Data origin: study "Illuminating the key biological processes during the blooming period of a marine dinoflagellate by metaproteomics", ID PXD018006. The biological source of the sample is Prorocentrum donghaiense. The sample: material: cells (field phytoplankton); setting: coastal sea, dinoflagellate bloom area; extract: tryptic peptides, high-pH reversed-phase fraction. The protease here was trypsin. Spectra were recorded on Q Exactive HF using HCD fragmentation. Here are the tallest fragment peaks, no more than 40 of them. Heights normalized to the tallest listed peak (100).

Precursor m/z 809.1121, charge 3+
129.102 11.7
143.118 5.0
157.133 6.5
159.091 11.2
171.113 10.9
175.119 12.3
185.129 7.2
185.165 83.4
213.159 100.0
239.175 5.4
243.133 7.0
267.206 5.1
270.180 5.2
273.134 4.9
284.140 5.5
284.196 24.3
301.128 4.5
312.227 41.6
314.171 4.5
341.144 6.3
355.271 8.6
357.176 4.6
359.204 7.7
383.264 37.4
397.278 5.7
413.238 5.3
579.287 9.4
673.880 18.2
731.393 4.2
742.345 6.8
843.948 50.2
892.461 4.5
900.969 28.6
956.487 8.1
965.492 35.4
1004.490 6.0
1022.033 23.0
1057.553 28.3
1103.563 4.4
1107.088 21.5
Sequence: VIVAIENPQDIIVASQRPYGSR
Confidence: fairly high, 90%
Chemical formula: C107H177N31O33; Precursor mass error: +0.8 ppm; Matched intensity: 90%; Backbone bonds with an ion: 10 of 21; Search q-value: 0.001; Observed mass: 2424.314 Da
Peak assignments:
129.102 11.7 <?>
143.118 5.0 <internal-VA-CO>
157.133 6.5 <internal-AI-CO>
159.091 11.2 <?>
171.113 10.9 <internal-VA>
175.119 12.3 <y1>
185.129 7.2 <internal-AI>
185.165 83.4 <a2>
213.159 100.0 <b2>
239.175 5.4 <?>
243.133 7.0 <internal-IE>
267.206 5.1 <?>
270.180 5.2 <?>
273.134 4.9 <?>
284.140 5.5 <?>
284.196 24.3 <internal-IVA>
301.128 4.5 <?>
312.227 41.6 <b3>
314.171 4.5 <internal-AIE>
341.144 6.3 <internal-ENP>
355.271 8.6 <a4>
357.176 4.6 <internal-IEN>
359.204 7.7 <?>
383.264 37.4 <b4>
397.278 5.7 <internal-IVAI>
413.238 5.3 <internal-VAIE>
579.287 9.4 <y5>
673.880 18.2 <y12++>
731.393 4.2 <y13++>
742.345 6.8 <?>
843.948 50.2 <y15++>
892.461 4.5 <y16-NH3++>
900.969 28.6 <y16++>
956.487 8.1 <y17-H2O++>
965.492 35.4 <y17++>
1004.490 6.0 <y9-NH3>
1022.033 23.0 <y18++>
1057.553 28.3 <y19++>
1103.563 4.4 <y10-NH3>
1107.088 21.5 <y20++>